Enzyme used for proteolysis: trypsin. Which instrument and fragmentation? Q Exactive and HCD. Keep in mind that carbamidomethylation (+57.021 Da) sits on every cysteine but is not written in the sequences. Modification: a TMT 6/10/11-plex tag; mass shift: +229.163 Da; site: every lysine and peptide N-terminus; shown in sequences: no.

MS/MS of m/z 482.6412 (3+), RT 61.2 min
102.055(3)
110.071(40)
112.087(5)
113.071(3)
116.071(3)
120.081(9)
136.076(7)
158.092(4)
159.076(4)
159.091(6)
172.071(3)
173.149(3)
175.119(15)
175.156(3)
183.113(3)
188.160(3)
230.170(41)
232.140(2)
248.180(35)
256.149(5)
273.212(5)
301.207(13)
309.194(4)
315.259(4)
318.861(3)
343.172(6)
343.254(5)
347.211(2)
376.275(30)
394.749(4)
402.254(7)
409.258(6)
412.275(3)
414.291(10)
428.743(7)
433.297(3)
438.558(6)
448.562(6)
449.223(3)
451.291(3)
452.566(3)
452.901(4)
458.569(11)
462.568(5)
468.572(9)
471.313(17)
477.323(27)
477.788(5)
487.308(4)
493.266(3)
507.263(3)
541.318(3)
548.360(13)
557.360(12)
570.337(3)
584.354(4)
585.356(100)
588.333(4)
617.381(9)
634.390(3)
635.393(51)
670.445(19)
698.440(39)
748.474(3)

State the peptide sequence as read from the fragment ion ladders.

Precursor: m/z 482.6412; charge: 3+; neutral mass: 1444.902 Da.

The y ions, taken from the C-terminus, build up from water plus a proton (19.018):
y1 376.275: +357.257 = K(+229.16)
y2 477.323: +101.048 = T
y3 548.360: +71.037 = A
y4 635.393: +87.033 = S
y5 748.474: +113.081 = L/I
MH+ minus the last y ion: 697.44 = a gap (residues unknown)

For the b series, read from the N-terminus and start from a proton (1.007):
b1 301.207: +300.200 = A with the terminal +229.16
b2 414.291: +113.084 = L/I
b3 471.313: +57.022 = G
b4 585.356: +114.043 = N
b5 698.440: +113.084 = L/I

Sequence matched: ALGNLISATK (theoretical mass 1444.902 Da). The ladders do not distinguish L from I.

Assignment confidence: firm, 99%
Peak labels: {"internal-SA": 159.076, "internal-GN": 172.071, "whole tag": 230.170, "a1": 273.212, "b1": 301.207, "y4-H2O++": 309.194, "y1": 376.275, "b2": 414.291, "b3": 471.313, "y2": 477.323, "y3": 548.360, "a4": 557.360, "b4": 585.356, "y4-H2O": 617.381, "y4": 635.393, "a5": 670.445, "b5": 698.440, "y5": 748.474}